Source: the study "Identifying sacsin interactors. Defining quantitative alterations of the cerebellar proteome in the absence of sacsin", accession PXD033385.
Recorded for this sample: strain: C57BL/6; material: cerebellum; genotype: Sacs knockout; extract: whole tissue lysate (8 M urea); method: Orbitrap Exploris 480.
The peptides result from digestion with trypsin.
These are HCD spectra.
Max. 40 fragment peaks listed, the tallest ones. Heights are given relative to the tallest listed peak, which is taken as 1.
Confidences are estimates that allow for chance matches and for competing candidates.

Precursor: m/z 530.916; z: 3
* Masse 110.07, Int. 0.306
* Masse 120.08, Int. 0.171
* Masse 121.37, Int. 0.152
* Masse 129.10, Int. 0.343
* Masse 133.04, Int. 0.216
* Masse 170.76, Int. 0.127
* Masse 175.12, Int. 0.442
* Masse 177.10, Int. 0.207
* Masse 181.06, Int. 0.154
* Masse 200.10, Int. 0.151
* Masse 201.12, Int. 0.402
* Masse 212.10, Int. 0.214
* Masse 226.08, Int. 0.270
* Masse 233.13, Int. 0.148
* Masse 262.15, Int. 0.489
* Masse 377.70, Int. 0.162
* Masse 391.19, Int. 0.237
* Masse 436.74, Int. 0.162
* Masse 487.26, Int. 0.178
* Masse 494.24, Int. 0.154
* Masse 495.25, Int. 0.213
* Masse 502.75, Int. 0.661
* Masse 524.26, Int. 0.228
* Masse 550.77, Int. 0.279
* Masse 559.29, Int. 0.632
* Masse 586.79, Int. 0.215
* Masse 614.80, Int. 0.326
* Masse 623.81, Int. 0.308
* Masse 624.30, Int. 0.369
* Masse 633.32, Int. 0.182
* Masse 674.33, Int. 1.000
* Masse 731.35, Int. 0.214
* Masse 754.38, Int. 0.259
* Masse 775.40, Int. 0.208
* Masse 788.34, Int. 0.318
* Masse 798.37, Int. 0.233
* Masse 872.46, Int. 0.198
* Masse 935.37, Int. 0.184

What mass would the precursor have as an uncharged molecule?
From (m/z − 1.00728) × 3 we get 1589.726 Da.

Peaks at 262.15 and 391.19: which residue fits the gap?
Gap 129.04: glutamate (E), residue mass 129.04.

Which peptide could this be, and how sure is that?
ENTEQRAEEIESR, firm, 99%

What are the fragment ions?
y1 (175.12), b2-H2O (226.08), y2 (262.15), y3 (391.19), y4-NH3 (487.26), y8++ (495.25), y9-NH3++ (550.77), y9++ (559.29), y10-H2O++ (614.80), y10++ (623.81), y10++ isotope (624.30), y5 (633.32), y11++ (674.33), y12++ (731.35)